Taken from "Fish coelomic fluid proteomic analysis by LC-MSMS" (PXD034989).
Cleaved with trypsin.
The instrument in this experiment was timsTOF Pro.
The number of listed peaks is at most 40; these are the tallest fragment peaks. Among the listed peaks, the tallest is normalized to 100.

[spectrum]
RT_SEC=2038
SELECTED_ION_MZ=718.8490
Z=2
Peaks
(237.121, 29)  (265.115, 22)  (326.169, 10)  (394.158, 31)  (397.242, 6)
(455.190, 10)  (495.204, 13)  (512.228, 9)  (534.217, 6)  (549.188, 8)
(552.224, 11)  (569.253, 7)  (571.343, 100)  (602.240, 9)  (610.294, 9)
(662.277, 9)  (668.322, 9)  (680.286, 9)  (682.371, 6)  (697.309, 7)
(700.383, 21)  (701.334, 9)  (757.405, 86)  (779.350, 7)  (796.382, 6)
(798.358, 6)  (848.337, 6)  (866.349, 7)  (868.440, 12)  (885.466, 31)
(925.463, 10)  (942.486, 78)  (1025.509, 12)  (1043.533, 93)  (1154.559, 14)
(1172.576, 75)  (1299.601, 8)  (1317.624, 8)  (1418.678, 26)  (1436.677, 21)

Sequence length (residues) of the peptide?
Peptide length = 13 residues.

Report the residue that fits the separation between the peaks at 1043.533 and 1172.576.
The step is 129.043; glutamate (E) has residue mass 129.043 and matches it.

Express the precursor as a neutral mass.
1435.683 Da, obtained as 2 × (m/z − 1.00728).

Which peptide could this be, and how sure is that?
TYETGQGEPDLVK
Match confidence: 99%
Also possible: none

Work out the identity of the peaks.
[(237.121, "a2"), (265.115, "b2"), (326.169, "internal PDL"), (394.158, "b3"), (495.204, "b4"), (534.217, "b5-H2O"), (552.224, "b5"), (571.343, "y5"), (662.277, "b6-H2O"), (668.322, "y12^2"), (680.286, "b6"), (682.371, "y6-H2O"), (700.383, "y6"), (757.405, "y7"), (848.337, "b8-H2O"), (866.349, "b8"), (868.440, "y8-NH3"), (885.466, "y8"), (925.463, "y9-NH3"), (942.486, "y9"), (1043.533, "y10"), (1154.559, "y11-H2O"), (1172.576, "y11"), (1317.624, "y12-H2O"), (1436.677, "prec")]